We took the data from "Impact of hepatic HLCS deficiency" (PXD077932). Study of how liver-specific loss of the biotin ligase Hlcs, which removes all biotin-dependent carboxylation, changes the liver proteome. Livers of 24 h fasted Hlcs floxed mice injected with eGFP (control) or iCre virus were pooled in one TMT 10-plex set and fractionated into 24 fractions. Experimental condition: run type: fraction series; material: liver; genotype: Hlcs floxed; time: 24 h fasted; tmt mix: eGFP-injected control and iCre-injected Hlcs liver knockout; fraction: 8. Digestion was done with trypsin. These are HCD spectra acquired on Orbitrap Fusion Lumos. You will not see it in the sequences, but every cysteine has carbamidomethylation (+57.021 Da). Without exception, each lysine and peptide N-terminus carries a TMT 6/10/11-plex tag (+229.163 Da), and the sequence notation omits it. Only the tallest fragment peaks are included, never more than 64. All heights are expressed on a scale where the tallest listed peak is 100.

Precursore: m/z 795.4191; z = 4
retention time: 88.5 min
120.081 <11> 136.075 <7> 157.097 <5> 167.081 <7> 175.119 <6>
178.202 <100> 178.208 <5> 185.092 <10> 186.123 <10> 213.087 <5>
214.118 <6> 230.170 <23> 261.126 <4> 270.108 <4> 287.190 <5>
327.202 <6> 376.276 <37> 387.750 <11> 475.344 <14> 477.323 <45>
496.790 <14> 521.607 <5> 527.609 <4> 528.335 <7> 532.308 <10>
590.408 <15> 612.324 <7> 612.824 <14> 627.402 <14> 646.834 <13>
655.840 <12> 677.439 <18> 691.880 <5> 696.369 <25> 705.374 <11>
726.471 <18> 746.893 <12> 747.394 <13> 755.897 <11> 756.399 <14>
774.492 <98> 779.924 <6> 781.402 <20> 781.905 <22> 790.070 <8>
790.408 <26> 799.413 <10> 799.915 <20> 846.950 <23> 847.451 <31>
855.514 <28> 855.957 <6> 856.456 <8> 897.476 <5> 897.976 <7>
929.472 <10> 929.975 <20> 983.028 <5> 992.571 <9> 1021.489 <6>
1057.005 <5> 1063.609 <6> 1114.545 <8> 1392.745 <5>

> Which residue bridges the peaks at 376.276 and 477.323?
That is a gap of 101.047, so it matches threonine (T) (residue mass 101.048).

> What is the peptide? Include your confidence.
GLQVVEHACSVTSLM[+15.9949]LGETM[+15.9949]PSITK
Assignment confidence: high
Runners-up: nothing close

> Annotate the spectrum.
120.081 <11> [unknown] 136.075 <7> [unknown] 157.097 <5> [PS-28 internal] 167.081 <7> [PS-18 internal] 175.119 <6> [unknown]
178.202 <100> [unknown] 178.208 <5> [unknown] 185.092 <10> [PS internal] 186.123 <10> [unknown] 213.087 <5> [unknown]
214.118 <6> [unknown] 230.170 <23> [cleaved tag] 261.126 <4> [LM[+15.9949] internal] 270.108 <4> [unknown] 287.190 <5> [b1]
327.202 <6> [QVV internal] 376.276 <37> [y1] 387.750 <11> [y5(2+)] 475.344 <14> [unknown] 477.323 <45> [y2]
496.790 <14> [b7(2+)] 521.607 <5> [unknown] 527.609 <4> [unknown] 528.335 <7> [b3] 532.308 <10> [b8(2+)]
590.408 <15> [y3] 612.324 <7> [b9(2+)] 612.824 <14> [unknown] 627.402 <14> [b4] 646.834 <13> [b10-18(2+)]
655.840 <12> [b10(2+)] 677.439 <18> [y4] 691.880 <5> [unknown] 696.369 <25> [b11-18(2+)] 705.374 <11> [b11(2+)]
726.471 <18> [b5] 746.893 <12> [b12-18(2+)] 747.394 <13> [b12-18(2+) iso1] 755.897 <11> [b12(2+)] 756.399 <14> [b12(2+) iso1]
774.492 <98> [y5] 779.924 <6> [unknown] 781.402 <20> [unknown] 781.905 <22> [unknown] 790.070 <8> [unknown]
790.408 <26> [b13-18(2+)] 799.413 <10> [b13(2+)] 799.915 <20> [unknown] 846.950 <23> [b14-18(2+)] 847.451 <31> [b14-18(2+) iso1]
855.514 <28> [b6] 855.957 <6> [b14(2+)] 856.456 <8> [b14(2+) iso1] 897.476 <5> [unknown] 897.976 <7> [unknown]
929.472 <10> [b15(2+)] 929.975 <20> [b15(2+) iso1] 983.028 <5> [unknown] 992.571 <9> [b7] 1021.489 <6> [unknown]
1057.005 <5> [unknown] 1063.609 <6> [b8] 1114.545 <8> [unknown] 1392.745 <5> [unknown]